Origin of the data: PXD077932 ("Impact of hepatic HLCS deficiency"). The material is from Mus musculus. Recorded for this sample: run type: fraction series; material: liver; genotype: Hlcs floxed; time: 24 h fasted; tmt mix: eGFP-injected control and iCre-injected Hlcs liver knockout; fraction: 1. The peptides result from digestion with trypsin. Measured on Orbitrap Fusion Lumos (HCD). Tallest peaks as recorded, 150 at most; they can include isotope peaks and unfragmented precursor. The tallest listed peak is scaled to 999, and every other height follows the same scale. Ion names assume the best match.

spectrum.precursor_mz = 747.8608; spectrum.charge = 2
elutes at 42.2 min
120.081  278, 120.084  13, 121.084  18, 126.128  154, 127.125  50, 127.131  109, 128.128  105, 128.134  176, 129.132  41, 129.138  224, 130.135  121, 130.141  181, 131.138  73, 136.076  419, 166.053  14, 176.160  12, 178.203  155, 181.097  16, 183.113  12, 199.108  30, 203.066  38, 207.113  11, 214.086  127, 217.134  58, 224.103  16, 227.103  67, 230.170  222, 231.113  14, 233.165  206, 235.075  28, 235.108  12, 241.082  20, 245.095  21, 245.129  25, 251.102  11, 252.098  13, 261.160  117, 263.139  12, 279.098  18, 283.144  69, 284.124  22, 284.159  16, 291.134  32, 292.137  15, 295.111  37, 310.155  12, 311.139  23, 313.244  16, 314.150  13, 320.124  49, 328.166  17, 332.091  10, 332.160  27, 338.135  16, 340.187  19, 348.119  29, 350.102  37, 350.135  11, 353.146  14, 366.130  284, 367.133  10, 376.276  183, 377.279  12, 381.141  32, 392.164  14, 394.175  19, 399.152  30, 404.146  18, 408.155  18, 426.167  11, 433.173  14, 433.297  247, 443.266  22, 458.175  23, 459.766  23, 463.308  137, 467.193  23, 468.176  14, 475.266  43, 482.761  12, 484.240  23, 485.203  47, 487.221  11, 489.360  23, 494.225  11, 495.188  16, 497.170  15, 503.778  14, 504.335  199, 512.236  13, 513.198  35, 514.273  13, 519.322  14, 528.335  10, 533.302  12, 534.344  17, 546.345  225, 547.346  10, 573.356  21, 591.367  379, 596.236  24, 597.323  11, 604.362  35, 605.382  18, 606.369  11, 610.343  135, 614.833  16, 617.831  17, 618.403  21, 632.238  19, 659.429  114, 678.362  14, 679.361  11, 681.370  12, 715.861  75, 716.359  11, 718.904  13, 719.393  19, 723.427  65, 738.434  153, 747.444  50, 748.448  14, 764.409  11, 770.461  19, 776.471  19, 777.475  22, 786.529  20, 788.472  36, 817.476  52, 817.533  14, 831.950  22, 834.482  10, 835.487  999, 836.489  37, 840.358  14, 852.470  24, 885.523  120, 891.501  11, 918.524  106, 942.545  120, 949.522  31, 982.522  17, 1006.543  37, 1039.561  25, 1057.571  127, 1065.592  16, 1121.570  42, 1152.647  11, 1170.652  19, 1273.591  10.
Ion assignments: [(376.276, "y1 +K[TMT6plex]"), (433.297, "y2 +G"), (504.335, "y3 +A"), (591.367, "y4 +S"), (738.434, "y5 +F"), (835.487, "y6 +P"), (982.522, "y7 +M[Oxidation]"), (203.066, "b2 +SD"), (366.130, "b3 +Y"), (513.198, "b4 +F"), (573.356, "y4-H2O"), (817.476, "y6-H2O"), (918.524, "y7-CH4SO"), (482.761, "y7-H2O 2+"), (1065.592, "y8-CH4SO"), (348.119, "b3-H2O"), (495.188, "b4-H2O"), (596.236, "b5-CH4SO"), (840.358, "b7-CH4SO"), (338.135, "a3"), (485.203, "a4"), (715.861, "parent-CH4SO 2+"), (207.113, "int. FS-CO"), (217.134, "int. PF-CO"), (235.108, "int. FS"), (245.095, "int. M[Oxidation]P"), (245.129, "int. PF"), (251.102, "int. DY-CO"), (279.098, "int. DY"), (283.144, "int. YF-CO"), (295.111, "int. FM[Oxidation]"), (311.139, "int. YF"), (314.150, "int. PFS-H2O"), (332.160, "int. PFS"), (392.164, "int. FM[Oxidation]P"), (426.167, "int. DYF"), (458.175, "int. YFM[Oxidation]"), (120.081, "F immonium"), (136.076, "Y immonium"), (230.170, "cleaved tag"), (126.128, "reporter"), (127.125, "reporter"), (127.131, "reporter"), (128.128, "reporter"), (128.134, "reporter"), (129.132, "reporter"), (129.138, "reporter"), (130.135, "reporter"), (130.141, "reporter"), (131.138, "reporter"), (121.084, "F immonium isotope"), (367.133, "b3 isotope"), (377.279, "y1 isotope"), (716.359, "parent-CH4SO 2+ isotope"), (836.489, "y6 isotope")]
Assignment: SDYFM[Oxidation]PFSAGK[TMT6plex]
Conf.: 99%
Lower-ranked matches: -
Precursor error: +0.5 ppm
Share of listed intensity explained: 63%
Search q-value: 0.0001
Species: Mus musculus
Precursor neutral mass: 1493.707 Da
Residues the ladder does not order: S1-D2